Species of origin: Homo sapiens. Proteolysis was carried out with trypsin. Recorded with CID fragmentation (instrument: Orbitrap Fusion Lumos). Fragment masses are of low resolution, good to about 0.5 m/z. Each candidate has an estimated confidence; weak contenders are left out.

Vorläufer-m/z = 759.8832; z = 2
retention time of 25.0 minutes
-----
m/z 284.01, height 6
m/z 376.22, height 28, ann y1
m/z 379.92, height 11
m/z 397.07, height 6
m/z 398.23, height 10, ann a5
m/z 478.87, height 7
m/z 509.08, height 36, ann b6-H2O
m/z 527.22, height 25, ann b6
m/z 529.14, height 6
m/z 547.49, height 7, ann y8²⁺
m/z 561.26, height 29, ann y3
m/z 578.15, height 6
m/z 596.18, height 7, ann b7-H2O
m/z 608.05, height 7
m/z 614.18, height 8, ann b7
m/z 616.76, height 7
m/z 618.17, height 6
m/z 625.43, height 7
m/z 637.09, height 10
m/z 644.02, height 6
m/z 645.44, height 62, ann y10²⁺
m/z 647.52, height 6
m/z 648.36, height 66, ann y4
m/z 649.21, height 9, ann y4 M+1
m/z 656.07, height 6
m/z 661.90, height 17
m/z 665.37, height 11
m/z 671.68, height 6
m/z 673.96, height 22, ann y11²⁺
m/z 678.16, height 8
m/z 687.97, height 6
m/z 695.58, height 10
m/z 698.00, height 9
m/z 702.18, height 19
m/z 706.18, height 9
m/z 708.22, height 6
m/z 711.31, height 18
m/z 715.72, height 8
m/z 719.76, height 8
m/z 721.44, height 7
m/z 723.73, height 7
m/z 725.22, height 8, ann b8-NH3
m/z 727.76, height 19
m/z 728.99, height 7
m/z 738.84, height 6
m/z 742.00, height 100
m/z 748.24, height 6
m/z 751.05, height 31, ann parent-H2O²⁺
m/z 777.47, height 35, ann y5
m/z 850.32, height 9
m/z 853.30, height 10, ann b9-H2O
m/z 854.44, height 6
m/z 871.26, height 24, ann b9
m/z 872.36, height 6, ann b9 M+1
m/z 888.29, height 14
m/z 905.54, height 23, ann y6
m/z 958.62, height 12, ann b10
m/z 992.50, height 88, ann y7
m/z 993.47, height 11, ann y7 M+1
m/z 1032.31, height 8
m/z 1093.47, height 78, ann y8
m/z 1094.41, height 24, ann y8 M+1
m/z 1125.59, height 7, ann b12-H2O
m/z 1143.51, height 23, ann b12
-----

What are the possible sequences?
DGGPVTSQESGQK(tmt), 99%

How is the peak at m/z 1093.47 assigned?
The peak at m/z 1093.47 is y8: the last 8 residues (TSQESGQK), charge 1+.